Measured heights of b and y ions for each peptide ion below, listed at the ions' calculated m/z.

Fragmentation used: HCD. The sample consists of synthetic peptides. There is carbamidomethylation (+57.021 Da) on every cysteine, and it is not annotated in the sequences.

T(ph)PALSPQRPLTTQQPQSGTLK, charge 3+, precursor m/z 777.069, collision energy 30
[147.113, 0.05] [y1+];[260.197, 0.04] [y2+];[279.074, 0.08] [b2+];[350.111, 0.08] [b3+];[361.245, 0.02] [y3+];[365.708, 0.04] [y7++];[418.266, 0.03] [y4+];[463.195, 0.03] [b4+]
[505.298, 0.04] [y5+];[633.357, 0.01] [y6+];[699.883, 0.01] [y13++];[730.409, 0.29] [y7+];[841.963, 0.02] [y15++];[858.468, 0.03] [y8+];[890.489, 0.62] [y16++];[934.005, 0.70] [y17++]
[986.527, 0.04] [y9+];[990.547, 1.00] [y18++];[1026.066, 0.23] [y19++];[1074.592, 0.23] [y20++];[1087.574, 0.03] [y10+];[1188.622, 0.02] [y11+];[1398.759, 0.02] [y13+]

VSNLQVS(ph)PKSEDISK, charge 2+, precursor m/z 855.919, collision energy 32
[147.113, 0.37] [y1+];[187.108, 0.08] [b2+];[234.145, 0.94] [y2+];[301.151, 0.75] [b3+];[347.229, 0.40] [y3+];[414.235, 0.48] [b4+];[462.256, 0.19] [y4+];[542.293, 0.32] [b5+]
[591.298, 0.16] [y5+];[641.362, 0.10] [b6+];[678.330, 0.35] [y6+];[705.847, 0.24] [y12++];[762.869, 0.34] [y13++];[806.385, 0.44] [y14++];[903.478, 1.00] [y8+];[1070.477, 0.30] [y9+]
[1169.545, 0.21] [y10+];[1249.582, 0.08] [b11+];[1364.609, 0.21] [b12+];[1410.688, 0.05] [y12+];[1477.693, 0.07] [b13+]

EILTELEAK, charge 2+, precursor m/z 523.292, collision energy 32
[147.113, 0.09] [y1+];[218.150, 0.25] [y2+];[243.134, 0.28] [b2+];[345.687, 0.04] [y6++];[347.193, 0.13] [y3+];[356.218, 0.02] [b3+];[402.229, 0.04] [y7++];[457.266, 0.03] [b4+]
[460.277, 0.30] [y4+];[586.308, 0.04] [b5+];[589.319, 0.42] [y5+];[690.367, 1.00] [y6+];[803.451, 0.78] [y7+];[916.535, 0.02] [y8+]